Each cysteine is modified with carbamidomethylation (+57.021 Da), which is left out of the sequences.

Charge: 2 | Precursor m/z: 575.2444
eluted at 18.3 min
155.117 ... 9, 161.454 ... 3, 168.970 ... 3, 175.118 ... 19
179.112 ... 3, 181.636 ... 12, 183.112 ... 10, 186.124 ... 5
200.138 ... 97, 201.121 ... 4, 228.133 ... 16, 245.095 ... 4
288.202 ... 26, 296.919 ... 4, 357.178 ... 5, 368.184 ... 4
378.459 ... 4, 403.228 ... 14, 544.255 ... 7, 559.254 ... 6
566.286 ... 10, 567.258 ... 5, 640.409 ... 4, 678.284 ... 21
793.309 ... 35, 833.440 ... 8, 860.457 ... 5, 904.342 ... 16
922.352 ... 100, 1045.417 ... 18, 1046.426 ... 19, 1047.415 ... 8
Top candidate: NIEDCDLDR
Confidence: 0.99
Not ruled out: none found
Elemental formula: C44H72N14O20S; Precursor mass error: -2.2 ppm; Share of listed intensity explained: 64%; Protein match: Iron transport multicopper oxidase FET5 (FET5, P43561); Residues: 313-321
Peak labels: y1 175.118 | a2 200.138 | b2 228.133 | b3 357.178 | y3 403.228 | y5 678.284 | y6 793.309 | y7-H2O 904.342 | y7 922.352

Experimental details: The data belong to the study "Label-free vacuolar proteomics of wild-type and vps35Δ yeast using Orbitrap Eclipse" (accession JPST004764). In terms of species, the sample is from Saccharomyces cerevisiae. Experimental condition: strain: BY4741; material: isolated vacuoles; genotype: wild type; time: stationary phase. Protease for the digest: trypsin. Instrument used: Orbitrap Eclipse. Fragmentation used: HCD.